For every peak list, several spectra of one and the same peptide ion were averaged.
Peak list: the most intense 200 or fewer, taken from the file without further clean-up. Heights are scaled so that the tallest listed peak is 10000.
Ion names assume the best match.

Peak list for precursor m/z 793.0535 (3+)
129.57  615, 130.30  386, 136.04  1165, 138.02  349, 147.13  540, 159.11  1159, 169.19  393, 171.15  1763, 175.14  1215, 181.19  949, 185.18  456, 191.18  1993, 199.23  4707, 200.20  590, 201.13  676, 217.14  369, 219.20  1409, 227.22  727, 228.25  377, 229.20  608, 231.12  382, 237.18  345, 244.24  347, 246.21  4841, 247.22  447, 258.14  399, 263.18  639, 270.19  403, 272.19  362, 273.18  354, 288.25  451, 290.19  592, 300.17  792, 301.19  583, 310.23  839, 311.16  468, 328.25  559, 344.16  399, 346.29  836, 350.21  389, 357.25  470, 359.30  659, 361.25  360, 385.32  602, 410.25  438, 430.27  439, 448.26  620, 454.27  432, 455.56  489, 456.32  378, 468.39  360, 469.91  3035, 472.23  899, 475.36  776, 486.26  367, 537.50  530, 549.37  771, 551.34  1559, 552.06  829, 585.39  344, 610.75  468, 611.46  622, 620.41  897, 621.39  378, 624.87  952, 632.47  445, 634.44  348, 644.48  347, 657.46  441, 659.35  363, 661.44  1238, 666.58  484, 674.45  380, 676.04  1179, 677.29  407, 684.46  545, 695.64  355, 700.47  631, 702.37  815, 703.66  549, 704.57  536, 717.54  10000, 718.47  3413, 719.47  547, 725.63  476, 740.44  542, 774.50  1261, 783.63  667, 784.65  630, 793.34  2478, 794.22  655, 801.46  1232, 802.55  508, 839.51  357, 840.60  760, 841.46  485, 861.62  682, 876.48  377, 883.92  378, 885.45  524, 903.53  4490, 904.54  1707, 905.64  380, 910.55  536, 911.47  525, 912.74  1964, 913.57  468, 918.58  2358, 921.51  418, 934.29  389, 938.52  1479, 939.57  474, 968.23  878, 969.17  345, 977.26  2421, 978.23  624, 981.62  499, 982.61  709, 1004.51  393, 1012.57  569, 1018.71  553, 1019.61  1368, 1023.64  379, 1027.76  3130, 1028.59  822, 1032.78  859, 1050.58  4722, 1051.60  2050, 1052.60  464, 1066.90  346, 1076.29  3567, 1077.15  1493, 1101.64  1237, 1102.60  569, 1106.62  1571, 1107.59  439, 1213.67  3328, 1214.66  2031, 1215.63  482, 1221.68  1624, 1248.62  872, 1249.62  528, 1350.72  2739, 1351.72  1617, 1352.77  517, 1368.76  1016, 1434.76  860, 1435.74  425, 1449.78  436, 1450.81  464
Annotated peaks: {"175.14": "y1 +R", "246.21": "y2 +A", "361.25": "y3 +D", "181.19": "y3++", "448.26": "y4 +S", "549.37": "y5 +T", "620.41": "y6 +A", "717.54": "y7 +P", "903.53": "y8 +W", "1050.58": "y9 +F", "1213.67": "y10 +Y", "1350.72": "y11 +H", "676.04": "y11++", "1449.78": "y12 +V", "840.60": "y14++ +TE", "912.74": "y16++ +GS", "977.26": "y17++ +E", "1027.76": "y18++ +T", "1076.29": "y19++ +P", "227.22": "b2 +LI", "611.46": "b6", "229.20": "y2-NH3", "430.27": "y4-H2O", "968.23": "y17-H2O++", "910.55": "b9-H2O", "199.23": "a2", "136.04": "immonium Y", "159.11": "immonium W", "621.39": "y6 isotope", "718.47": "y7 isotope", "904.54": "y8 isotope", "1051.60": "y9 isotope", "1214.66": "y10 isotope", "1351.72": "y11 isotope", "1450.81": "y12 isotope"}
ID: LIPTEGSTEVHYFWPATSDAR
Reliability: secure, 99%
Modifications: none | Chemical formula: C108H157N27O34 | Theoretical neutral mass: 2376.1386 Da | Cleavages seen: 18 of 20

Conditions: The origin of the sample is Zea mays. For these spectra the fragmentation method was HCD. Fragment masses are of low resolution, good to about 0.5 m/z.